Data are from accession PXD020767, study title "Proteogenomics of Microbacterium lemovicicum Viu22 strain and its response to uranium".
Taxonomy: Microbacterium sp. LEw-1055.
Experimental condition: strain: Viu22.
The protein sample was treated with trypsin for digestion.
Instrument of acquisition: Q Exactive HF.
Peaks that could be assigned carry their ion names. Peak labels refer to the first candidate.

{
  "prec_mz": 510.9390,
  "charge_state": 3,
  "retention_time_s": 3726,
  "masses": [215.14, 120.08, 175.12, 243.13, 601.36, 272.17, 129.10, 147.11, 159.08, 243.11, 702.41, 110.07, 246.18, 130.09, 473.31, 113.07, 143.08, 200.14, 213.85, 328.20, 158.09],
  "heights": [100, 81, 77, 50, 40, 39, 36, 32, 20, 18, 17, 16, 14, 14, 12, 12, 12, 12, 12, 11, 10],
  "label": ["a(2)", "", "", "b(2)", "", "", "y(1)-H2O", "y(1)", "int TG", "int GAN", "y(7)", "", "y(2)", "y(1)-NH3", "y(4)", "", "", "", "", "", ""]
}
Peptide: LELTGDEATGANIVK
Match confidence: 90%
Mods: none | Chemical formula: C65H111N17O25 | Monoisotopic mass: 1529.7937 Da | Error: +1.0 ppm | Matched intensity: 49% | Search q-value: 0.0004